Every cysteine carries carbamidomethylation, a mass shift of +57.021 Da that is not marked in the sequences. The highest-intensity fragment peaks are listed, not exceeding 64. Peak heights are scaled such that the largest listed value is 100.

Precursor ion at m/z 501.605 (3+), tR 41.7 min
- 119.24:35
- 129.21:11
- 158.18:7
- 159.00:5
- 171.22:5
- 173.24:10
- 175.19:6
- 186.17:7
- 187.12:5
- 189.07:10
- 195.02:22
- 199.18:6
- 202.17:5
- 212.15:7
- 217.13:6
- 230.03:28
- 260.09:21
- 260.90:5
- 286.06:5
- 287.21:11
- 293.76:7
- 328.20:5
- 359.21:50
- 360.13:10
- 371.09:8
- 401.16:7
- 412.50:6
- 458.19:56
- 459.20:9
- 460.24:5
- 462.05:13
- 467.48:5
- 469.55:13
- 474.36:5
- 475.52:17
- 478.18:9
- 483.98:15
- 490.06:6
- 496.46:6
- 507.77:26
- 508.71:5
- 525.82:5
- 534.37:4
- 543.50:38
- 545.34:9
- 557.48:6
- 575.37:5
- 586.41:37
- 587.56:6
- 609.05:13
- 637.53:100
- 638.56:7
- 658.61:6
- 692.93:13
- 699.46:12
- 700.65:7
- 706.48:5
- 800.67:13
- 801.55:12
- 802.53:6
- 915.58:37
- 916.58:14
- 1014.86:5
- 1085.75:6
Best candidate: TQGMAVDTIKVPSR
Estimated confidence: 99%
Lower-ranked matches: n/a
Calculated mass: 1501.7923 Da
Intensity explained: 58%
Bond coverage: 10 of 13
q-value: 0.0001
Neutral mass: 1501.793 Da
Fragment ions: 158.18 y1-NH3; 175.19 y1; 202.17 a2; 212.15 b2-H2O; 230.03 b2 or y4++; 287.21 b3; 293.76 y5++; 359.21 y3; 360.13 y3 isotope; 458.19 y8++ or y4; 507.77 y9++; 534.37 y10-H2O++; 543.50 y10++; 586.41 y5; 587.56 y5 isotope; 609.05 y11++; 637.53 y12++; 699.46 y6; 700.65 y6 isotope; 800.67 y7; 915.58 y8; 916.58 y8 isotope; 1085.75 y10

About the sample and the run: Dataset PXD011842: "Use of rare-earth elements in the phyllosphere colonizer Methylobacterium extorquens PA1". Source species: Methylorubrum extorquens PA1. Conditions of this sample: strain: PA1; material: bacterial cells. Digestion was done with trypsin. Acquisition: HCD on Orbitrap Fusion. The fragment scans are low resolution (about ±0.5 m/z).